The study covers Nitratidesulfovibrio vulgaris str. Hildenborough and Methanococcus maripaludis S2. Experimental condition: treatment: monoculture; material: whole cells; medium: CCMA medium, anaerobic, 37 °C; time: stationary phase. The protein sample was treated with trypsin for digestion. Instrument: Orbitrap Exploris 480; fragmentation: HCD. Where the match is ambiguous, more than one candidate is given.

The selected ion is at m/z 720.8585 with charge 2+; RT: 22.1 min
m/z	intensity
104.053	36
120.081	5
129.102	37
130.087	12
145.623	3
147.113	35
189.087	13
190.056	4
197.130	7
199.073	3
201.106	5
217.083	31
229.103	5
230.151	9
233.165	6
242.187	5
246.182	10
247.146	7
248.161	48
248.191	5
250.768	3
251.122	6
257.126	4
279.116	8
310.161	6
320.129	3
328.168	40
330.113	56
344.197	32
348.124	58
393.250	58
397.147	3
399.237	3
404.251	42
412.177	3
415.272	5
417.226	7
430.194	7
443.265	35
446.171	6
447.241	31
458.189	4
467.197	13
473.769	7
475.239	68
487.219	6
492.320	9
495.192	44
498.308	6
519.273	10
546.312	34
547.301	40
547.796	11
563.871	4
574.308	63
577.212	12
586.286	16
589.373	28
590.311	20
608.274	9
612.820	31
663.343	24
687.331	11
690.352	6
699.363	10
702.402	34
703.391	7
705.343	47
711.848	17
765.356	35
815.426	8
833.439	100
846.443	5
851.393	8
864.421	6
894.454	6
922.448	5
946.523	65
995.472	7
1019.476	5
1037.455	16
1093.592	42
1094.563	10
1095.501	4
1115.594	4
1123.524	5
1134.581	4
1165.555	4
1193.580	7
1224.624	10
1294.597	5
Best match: DTMFIKDADGVTK [confident]
PTMs: none | Chemical formula: C62H101N15O22S | Precursor error: +4.0 ppm | From protein: Phosphoenolpyruvate synthase (ppsA, Q6LY97) | Protein positions: 249-261 | Order taken from the database: G10-V11
Fragment annotation: 147.113 (y1+), 248.161 (y2+), 404.251 (y4+), 519.273 (y5+), 590.311 (y6+), 705.343 (y7+), 833.439 (y8+), 417.226 (y8++), 946.523 (y9+), 473.769 (y9++), 1093.592 (y10+), 547.301 (y10++), 1224.624 (y11+), 612.820 (y11++), 663.343 (y12++), 217.083 (b2+), 348.124 (b3+), 495.192 (b4+), 608.274 (b5+), 851.393 (b7+), 1037.455 (b9+), 1294.597 (b12+), 129.102 (y1-H2O+), 130.087 (y1-NH3+), 230.151 (y2-H2O+), 687.331 (y7-H2O+), 815.426 (y8-H2O+), 199.073 (b2-H2O+), 330.113 (b3-H2O+), 189.087 (a2+), 320.129 (a3+), 467.197 (a4+), 711.848 (precursor-H2O++), 242.187 (int IK), 251.122 (int MF-CO), 279.116 (int MF), 430.194 (int KDAD), 104.053 (M immonium), 120.081 (F immonium)